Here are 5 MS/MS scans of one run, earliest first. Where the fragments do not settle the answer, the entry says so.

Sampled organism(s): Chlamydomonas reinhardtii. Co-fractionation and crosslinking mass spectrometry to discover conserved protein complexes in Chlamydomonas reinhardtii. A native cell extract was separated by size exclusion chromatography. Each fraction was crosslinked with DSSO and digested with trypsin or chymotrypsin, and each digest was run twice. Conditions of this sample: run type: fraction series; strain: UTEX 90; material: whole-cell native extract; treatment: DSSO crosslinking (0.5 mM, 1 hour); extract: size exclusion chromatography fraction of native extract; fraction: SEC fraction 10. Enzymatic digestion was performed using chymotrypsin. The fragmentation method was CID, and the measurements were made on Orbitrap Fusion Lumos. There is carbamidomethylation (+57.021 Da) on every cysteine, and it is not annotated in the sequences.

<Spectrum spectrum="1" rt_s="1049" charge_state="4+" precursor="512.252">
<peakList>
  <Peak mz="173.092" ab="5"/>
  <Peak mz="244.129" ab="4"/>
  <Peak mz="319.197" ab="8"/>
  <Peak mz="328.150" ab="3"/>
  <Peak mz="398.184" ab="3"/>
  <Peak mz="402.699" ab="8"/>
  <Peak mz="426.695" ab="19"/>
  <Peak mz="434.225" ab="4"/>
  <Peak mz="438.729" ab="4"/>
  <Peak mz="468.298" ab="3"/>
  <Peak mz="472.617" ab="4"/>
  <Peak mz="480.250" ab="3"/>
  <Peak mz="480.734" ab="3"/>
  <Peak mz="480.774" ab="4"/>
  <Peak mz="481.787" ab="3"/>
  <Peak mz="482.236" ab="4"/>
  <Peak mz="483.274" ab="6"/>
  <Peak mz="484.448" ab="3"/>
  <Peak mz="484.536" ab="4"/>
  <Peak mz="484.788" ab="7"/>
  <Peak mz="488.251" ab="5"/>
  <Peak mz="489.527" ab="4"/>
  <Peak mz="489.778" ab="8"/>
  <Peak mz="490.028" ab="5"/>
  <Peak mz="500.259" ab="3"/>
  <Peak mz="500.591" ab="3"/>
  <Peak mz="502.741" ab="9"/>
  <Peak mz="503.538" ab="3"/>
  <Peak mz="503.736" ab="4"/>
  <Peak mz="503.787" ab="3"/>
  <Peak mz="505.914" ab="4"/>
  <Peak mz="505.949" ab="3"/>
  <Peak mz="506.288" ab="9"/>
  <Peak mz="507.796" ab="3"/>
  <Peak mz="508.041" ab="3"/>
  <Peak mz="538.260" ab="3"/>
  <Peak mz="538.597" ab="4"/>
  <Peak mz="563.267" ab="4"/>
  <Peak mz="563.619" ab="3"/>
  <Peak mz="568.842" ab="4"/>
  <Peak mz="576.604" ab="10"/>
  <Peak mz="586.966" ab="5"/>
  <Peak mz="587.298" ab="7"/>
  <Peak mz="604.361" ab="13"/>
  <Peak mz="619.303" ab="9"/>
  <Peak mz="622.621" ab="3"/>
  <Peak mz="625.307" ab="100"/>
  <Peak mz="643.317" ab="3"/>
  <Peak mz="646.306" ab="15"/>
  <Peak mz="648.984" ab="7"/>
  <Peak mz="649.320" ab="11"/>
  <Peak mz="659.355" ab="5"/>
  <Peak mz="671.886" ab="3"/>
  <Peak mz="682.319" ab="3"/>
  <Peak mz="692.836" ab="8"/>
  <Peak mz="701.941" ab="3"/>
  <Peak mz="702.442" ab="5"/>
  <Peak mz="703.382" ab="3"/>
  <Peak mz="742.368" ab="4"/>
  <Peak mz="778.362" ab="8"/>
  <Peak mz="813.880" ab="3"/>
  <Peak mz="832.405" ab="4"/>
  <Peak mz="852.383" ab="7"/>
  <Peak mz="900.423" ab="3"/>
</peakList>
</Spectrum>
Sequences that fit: {"TADAAAACKRPAAEVEDAKT": "90%"}
Protein: Fe-assimilating protein 1 (h43, Q9LD42); Location: 262-281; Order taken from the database: A4-E14, A18-T20
Fragment assignments:
  319.197 y3 +AKT
  434.225 y4 +D
  563.267 y5 +E
  586.966 y17³⁺
  625.307 y18³⁺ +D
  648.984 y19³⁺ +A
  173.092 b2 +TA
  692.836 b14²⁺
  742.368 b15²⁺ +V
  538.260 b16³⁺ +E
  576.604 b17³⁺ +D
  619.303 b13-H2O²⁺
  538.597 b16³⁺ M+1
  587.298 y17³⁺ M+1
  649.320 y19³⁺ M+1

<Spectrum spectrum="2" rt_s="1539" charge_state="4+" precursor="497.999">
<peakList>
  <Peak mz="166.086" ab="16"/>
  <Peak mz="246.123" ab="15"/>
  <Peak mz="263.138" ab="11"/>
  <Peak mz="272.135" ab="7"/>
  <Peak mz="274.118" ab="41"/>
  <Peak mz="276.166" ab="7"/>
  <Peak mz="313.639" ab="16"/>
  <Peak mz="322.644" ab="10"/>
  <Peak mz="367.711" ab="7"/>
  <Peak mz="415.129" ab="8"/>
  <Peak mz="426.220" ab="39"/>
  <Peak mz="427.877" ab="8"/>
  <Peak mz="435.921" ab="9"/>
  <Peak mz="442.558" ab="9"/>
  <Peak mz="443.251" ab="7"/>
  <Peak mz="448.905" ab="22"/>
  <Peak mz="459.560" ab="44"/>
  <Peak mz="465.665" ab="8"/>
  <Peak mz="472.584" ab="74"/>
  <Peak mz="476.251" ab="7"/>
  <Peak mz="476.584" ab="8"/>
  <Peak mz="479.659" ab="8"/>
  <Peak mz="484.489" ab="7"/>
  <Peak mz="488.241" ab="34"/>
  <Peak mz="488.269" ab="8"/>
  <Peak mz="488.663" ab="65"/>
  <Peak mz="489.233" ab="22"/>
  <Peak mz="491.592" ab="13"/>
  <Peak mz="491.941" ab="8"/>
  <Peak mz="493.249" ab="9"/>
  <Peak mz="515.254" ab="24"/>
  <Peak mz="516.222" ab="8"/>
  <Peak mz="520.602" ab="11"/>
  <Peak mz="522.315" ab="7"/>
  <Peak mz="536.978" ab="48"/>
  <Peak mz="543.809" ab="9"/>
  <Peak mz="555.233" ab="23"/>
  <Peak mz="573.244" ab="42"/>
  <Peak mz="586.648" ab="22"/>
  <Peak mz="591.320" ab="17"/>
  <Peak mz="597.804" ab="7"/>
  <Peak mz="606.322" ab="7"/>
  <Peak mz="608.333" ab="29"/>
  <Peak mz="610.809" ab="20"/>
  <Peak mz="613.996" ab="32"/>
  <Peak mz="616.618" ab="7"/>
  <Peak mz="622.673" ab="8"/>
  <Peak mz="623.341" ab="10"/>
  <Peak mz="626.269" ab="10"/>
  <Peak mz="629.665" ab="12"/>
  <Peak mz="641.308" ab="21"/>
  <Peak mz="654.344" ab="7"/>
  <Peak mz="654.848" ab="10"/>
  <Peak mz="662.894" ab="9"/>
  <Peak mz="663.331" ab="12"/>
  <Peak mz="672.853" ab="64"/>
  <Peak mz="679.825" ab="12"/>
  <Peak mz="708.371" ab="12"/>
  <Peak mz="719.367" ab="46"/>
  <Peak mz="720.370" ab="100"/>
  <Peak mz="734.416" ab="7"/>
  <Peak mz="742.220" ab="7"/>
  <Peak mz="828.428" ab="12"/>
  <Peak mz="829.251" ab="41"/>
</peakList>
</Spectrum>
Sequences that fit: {"VPRGVVHQAAAEEAGSCHL isolated at M+1": "90%"}
Protein: Bifunctional lysine-specific demethylase and histidyl-hydroxylase (CHLRE_07g356600v5, A0A2K3DLP9); Location: 286-304; Order taken from the database: V1-A11, C17-L19
Fragment assignments:
  516.222 y4
  573.244 y5 +G
  322.644 y6²⁺ +A
  543.809 b11²⁺
  608.333 b12²⁺ +E
  672.853 b13²⁺ +E
  448.905 b13³⁺
  708.371 b14²⁺ +A
  472.584 b14³⁺
  491.592 b15³⁺ +G
  520.602 b16³⁺ +S
  555.233 y5-H2O
  626.269 y6-H2O
  313.639 y6-H2O²⁺
  493.249 precursor-H2O⁴⁺
  663.331 precursor³⁺

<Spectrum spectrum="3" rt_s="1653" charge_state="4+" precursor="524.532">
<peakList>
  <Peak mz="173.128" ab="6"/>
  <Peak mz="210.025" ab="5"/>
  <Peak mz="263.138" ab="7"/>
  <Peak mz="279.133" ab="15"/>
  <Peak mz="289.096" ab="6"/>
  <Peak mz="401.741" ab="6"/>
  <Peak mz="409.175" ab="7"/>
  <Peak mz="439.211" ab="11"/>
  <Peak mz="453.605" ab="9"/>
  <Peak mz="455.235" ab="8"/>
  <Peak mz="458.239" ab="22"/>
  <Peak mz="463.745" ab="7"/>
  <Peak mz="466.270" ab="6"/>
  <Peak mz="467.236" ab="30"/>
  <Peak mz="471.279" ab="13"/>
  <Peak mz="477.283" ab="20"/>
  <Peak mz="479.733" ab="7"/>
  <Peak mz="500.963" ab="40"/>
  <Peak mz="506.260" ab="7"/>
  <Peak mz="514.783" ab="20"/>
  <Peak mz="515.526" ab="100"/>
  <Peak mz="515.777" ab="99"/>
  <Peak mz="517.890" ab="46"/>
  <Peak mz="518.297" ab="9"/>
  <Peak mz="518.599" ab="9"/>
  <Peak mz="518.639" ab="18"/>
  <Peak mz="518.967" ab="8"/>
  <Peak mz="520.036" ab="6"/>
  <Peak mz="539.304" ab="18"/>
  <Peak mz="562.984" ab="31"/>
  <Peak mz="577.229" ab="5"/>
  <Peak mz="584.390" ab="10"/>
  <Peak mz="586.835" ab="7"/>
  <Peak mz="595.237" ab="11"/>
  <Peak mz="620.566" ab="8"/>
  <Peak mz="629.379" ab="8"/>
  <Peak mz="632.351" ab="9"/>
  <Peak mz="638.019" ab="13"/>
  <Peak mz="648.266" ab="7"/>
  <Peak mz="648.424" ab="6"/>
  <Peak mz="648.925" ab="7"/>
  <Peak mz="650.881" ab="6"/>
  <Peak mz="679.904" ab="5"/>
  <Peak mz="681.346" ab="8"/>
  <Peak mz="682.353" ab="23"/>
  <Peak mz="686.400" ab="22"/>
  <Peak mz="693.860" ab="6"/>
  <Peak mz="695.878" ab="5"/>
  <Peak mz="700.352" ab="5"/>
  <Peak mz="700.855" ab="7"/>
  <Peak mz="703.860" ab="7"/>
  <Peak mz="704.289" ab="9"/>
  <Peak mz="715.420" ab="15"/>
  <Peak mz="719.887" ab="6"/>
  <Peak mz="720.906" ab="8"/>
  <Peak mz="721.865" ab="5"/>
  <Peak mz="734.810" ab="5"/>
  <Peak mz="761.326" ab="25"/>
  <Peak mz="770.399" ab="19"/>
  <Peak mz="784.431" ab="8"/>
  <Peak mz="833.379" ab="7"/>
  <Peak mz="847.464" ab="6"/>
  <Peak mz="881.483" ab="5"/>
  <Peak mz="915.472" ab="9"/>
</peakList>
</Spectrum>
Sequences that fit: {"VILRPRHSGGLATAADAATAM[Oxidation]": "85%"}
Protein: SAP domain-containing protein (CHLRE_15g635650v5, A0A0M5MUP5); Location: 975-995; Order taken from the database: V1-A12, A18-M21
Fragment assignments:
  409.175 y4
  595.237 y6 +DA
  629.379 b12²⁺
  679.904 b13²⁺ +T
  453.605 b13³⁺
  715.420 b14²⁺ +A
  477.283 b14³⁺
  500.963 b15³⁺ +A
  539.304 b16³⁺ +D
  562.984 b17³⁺ +A
  577.229 y6-H2O
  648.266 y7-H2O

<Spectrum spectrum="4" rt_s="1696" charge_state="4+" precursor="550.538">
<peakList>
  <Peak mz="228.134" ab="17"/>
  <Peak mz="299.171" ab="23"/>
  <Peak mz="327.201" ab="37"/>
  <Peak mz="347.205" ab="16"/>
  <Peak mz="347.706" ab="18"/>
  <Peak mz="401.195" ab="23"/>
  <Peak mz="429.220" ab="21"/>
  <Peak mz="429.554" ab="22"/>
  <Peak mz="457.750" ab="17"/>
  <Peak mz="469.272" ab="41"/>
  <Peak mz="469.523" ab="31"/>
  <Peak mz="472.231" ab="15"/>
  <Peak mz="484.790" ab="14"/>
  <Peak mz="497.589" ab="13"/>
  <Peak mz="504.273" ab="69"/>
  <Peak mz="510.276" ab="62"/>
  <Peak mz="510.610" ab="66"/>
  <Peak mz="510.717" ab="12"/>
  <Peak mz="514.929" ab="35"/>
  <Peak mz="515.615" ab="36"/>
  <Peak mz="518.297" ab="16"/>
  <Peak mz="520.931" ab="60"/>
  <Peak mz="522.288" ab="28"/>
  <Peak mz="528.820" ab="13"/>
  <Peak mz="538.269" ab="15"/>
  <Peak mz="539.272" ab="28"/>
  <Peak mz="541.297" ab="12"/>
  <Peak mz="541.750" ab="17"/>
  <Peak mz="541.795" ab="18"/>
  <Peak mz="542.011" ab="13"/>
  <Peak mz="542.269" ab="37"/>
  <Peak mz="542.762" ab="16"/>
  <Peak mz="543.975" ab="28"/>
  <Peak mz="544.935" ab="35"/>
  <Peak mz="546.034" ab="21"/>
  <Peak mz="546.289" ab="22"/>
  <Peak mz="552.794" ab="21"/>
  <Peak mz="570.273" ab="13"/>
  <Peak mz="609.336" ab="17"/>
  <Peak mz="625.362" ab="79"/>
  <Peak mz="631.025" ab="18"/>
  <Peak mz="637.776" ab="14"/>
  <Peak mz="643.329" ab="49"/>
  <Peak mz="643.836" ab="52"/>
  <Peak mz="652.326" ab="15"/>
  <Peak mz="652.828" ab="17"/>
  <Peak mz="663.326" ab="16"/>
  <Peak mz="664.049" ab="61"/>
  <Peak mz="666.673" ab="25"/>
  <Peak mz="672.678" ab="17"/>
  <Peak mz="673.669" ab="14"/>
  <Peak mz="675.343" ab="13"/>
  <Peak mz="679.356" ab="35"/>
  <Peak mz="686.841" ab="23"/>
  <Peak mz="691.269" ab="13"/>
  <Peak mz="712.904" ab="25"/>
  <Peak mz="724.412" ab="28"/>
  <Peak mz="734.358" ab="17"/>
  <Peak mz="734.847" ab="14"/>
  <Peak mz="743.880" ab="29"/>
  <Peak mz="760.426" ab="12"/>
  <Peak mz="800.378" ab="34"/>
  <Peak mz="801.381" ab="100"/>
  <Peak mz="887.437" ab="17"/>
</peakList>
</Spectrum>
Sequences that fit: {"AINKTDLASPETQEQERRL": "25%"}
Fragment assignments:
  429.220 y10³⁺
  686.841 y11²⁺ +S
  299.171 b3 +AIN
  457.750 b9²⁺
  546.034 precursor-H2O⁴⁺
  429.554 y10³⁺ M+1
  546.289 precursor-H2O⁴⁺ M+1

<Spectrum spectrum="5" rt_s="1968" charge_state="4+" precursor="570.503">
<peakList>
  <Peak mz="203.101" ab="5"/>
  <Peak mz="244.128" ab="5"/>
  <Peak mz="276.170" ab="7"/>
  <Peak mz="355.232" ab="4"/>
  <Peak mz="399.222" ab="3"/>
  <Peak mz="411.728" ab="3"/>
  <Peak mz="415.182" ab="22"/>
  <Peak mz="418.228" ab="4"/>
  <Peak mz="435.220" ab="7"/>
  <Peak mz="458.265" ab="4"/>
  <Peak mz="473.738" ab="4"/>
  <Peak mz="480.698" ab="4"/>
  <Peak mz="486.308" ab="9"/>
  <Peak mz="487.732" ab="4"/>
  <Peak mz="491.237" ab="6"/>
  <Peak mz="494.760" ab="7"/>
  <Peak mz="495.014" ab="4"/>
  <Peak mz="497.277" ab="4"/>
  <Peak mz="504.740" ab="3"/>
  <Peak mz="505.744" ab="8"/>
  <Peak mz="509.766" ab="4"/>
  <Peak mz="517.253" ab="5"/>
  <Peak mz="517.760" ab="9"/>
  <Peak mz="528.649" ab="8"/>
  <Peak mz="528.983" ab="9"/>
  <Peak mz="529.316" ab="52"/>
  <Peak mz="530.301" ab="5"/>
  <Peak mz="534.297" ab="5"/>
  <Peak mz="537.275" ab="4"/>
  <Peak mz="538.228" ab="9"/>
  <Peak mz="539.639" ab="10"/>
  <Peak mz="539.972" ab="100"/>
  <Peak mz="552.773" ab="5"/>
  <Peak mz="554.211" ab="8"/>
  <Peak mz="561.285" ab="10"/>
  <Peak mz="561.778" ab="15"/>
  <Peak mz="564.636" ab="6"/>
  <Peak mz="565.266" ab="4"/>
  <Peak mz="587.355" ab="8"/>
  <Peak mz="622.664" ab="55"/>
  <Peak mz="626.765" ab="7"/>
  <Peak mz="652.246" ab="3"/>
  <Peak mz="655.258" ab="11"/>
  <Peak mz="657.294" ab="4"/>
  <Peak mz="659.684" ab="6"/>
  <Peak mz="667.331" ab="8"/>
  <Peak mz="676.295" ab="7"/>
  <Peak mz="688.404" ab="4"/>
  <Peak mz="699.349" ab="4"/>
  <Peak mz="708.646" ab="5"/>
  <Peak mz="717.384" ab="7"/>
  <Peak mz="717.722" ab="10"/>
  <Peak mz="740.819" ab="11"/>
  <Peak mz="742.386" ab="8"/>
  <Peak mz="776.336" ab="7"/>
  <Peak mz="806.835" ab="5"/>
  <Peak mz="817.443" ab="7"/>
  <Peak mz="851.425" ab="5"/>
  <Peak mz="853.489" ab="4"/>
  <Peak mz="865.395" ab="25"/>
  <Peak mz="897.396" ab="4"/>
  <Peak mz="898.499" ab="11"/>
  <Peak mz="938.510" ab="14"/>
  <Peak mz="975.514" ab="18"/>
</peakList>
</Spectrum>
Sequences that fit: {"REFPHPDEEDVEAAESREH": "90%"}
Protein: DnaJ homolog subfamily C member 2 (CHLRE_01g003376v5, Q6JX09); Location: 256-274; Order taken from the database: R1-H5, P6-D10, E15-E18
Fragment assignments:
  657.294 y5
  806.835 y14²⁺
  538.228 y14³⁺
  667.331 b5
  626.765 b10²⁺
  676.295 b11²⁺ +V
  740.819 b12²⁺ +E
  776.336 b13²⁺ +A
  708.646 b18³⁺